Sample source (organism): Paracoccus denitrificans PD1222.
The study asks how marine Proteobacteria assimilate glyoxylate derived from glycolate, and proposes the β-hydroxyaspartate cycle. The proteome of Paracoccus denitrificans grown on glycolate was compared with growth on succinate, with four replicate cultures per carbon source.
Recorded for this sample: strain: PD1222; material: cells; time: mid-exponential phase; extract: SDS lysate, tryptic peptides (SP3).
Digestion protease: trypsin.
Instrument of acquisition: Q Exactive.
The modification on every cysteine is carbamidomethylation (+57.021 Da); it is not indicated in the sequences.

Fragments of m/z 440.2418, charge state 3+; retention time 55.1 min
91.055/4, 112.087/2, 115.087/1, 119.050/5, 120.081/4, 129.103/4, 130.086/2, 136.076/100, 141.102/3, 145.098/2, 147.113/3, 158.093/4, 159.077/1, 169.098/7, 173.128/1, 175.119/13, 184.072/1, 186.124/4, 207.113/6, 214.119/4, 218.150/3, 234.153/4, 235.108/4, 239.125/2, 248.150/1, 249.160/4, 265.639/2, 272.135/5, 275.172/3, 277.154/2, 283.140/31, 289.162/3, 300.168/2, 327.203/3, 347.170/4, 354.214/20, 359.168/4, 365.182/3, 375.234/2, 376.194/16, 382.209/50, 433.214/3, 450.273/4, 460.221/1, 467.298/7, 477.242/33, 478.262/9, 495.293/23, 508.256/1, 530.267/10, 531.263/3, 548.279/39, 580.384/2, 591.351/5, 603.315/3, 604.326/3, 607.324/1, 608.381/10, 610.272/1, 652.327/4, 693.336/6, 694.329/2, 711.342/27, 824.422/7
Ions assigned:
y1 +R	175.119
y2 +N	289.162
y3 +S	376.194
y4 +T	477.242
y4++	239.125
y5 +A	548.279
y6 +Y	711.342
y7 +L	824.422
b2 +PA	169.098
b3 +N	283.140
b4 +V	382.209
b5 +I	495.293
b6 +L	608.381
y1-NH3	158.093
y2-NH3	272.135
y3-NH3	359.168
y5-H2O	530.267
y5-H2O++	265.639
y6-H2O	693.336
y6-H2O++	347.170
b4-NH3	365.182
b5-NH3	478.262
b6-NH3	591.351
a2	141.102
a4	354.214
a5	467.298
a6	580.384
internal NV-CO	186.124
internal YA-CO	207.113
internal NV	214.119
internal YA	235.108
internal LY-CO	249.160
internal LY	277.154
internal NVI	327.203
immonium R-NH3	112.087
immonium Y	136.076
Peptide call: PANVILYATSNR, near certain
Elemental formula: C58H95N17O18
Monoisotopic mass: 1317.7041 Da
Explained intensity: 87%
Bonds covered: 10 of 11
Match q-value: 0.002
Observed mass: 1317.704 Da